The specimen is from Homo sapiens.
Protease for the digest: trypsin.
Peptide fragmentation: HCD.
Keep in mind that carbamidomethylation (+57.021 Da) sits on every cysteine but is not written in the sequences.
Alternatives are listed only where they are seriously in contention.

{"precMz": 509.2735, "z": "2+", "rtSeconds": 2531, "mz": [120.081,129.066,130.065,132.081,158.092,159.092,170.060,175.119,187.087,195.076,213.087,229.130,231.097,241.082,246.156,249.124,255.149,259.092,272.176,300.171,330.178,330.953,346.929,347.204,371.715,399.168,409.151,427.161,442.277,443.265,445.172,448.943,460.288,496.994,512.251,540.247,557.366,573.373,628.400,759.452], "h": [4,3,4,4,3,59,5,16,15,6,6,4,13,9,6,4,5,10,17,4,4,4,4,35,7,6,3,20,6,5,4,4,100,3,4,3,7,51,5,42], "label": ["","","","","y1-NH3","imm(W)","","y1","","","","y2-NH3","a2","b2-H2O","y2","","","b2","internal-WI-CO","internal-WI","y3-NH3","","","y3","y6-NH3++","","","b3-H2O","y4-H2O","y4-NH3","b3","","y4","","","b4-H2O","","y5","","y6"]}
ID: EQ(+0.98)WILTAR (99%)
Elemental formula: C46H72N12O14; Calculated monoisotopic mass: 1016.5291 Da; Mass error: +3.3 ppm; Matched intensity: 81%; Precursor neutral mass: 1016.532 Da